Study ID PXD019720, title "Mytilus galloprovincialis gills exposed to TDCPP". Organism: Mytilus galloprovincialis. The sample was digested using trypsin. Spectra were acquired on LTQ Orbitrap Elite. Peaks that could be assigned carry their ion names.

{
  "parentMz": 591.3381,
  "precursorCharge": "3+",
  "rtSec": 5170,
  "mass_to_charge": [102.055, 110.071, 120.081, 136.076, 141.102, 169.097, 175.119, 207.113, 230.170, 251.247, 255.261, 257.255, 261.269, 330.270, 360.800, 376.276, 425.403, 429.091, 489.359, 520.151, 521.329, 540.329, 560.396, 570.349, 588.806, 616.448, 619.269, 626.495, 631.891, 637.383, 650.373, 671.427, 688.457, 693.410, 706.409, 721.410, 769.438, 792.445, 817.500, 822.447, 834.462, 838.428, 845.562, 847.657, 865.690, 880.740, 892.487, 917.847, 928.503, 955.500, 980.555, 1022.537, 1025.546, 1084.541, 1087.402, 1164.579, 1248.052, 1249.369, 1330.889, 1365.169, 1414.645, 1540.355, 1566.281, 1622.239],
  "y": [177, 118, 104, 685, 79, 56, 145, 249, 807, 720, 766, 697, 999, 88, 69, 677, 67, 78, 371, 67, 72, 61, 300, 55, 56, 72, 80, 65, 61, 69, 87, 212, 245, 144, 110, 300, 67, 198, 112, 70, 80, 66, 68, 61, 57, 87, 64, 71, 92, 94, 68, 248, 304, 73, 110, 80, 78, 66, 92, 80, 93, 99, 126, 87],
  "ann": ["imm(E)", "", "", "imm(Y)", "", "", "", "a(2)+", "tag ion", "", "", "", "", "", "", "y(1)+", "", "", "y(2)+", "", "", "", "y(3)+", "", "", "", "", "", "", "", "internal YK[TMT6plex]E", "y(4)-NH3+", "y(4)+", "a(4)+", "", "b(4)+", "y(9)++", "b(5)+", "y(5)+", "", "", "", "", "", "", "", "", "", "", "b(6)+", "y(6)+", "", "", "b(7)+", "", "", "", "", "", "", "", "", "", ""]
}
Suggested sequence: AYK[TMT6plex]EAYEQALK[TMT6plex] (0.99)
Modifications: a TMT 6/10/11-plex tag on K3 and a TMT 6/10/11-plex tag on K11; Chemical formula: C76[13C]8H132N16[15N]2O23; Mass error: +0.2 ppm; Matched intensity: 41%; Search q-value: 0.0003; Species: Mytilus galloprovincialis; Neutral mass: 1770.992 Da; Order taken from the database: A1-Y2, K3-E4